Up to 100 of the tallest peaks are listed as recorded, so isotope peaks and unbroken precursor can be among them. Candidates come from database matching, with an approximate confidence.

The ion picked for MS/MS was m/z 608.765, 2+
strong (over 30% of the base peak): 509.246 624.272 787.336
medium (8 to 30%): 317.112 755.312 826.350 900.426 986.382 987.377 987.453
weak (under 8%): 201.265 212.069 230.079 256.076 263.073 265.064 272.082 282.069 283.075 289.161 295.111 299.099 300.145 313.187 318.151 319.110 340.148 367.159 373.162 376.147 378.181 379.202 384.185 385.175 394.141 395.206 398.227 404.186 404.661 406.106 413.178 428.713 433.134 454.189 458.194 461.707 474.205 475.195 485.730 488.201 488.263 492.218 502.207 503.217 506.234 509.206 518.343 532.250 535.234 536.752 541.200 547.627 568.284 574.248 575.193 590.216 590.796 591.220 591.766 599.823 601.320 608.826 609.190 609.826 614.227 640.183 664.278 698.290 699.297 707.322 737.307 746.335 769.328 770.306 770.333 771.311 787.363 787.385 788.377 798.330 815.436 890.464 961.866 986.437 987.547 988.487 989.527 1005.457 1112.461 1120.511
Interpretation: DNSIYDNGYR, 0.99
Modified residues: none; Elemental formula: C51H73N15O20; Cleavages seen: 6 of 9; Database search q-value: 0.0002; Observed mass: 1215.515 Da; Stretches of unproven order: D1-N2, G8-R10
Fragment ions:
212.069 b_2-H2O
230.079 b_2
299.099 b_3-H2O
317.112 b_3
378.181 y_3-NH3
385.175 y_6-H2O²⁺
395.206 y_3
492.218 y_4-NH3
509.246 y_4
624.272 y_5
769.328 y_6-H2O
770.306 y_6-NH3
771.311 y_6-NH3+i
787.336 y_6
900.426 y_7
987.453 y_8
Likely interfering peptide: MVC(cam)AGYMDGGR, 2+, precursor 608.75. Ions: y_3 289.161, y_5 535.234, y_6 698.290, y_7 755.312, y_8 826.350, y_9 986.382

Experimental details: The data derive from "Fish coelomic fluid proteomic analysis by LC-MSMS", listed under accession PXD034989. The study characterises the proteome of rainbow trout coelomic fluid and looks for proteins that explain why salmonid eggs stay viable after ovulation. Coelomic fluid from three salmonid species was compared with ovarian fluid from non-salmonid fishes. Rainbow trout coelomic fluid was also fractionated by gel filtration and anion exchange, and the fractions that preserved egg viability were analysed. Digest: trypsin. Spectra from timsTOF Pro.